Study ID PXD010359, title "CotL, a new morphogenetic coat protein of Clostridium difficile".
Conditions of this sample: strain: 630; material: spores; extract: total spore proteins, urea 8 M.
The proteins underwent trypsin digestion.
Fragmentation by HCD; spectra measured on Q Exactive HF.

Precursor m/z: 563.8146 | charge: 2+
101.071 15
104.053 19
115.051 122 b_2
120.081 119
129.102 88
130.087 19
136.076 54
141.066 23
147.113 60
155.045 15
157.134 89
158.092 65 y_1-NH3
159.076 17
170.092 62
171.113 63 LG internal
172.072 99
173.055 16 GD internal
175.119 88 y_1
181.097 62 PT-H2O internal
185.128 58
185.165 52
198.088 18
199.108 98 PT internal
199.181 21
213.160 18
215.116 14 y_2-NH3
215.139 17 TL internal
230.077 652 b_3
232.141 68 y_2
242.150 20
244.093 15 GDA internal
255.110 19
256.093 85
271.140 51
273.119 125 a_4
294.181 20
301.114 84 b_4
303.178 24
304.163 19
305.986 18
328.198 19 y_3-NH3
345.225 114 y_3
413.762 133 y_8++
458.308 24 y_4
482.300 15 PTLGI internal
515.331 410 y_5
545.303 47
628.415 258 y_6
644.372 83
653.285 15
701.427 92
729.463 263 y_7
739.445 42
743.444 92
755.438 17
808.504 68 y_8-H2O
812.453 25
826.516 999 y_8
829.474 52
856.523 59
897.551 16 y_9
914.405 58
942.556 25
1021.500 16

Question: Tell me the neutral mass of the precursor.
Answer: That works out to 1125.615 Da: (m/z − 1.00728) × 2.

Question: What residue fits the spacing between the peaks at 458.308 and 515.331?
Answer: Spacing 57.023 -> glycine (G), residue mass 57.021.

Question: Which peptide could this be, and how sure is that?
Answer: GGDAPTLGILGR (confidence 99%)

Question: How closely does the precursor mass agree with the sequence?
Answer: Calc. m/z 563.8144, error +0.4 ppm.

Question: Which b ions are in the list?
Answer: b2, b3 and b4.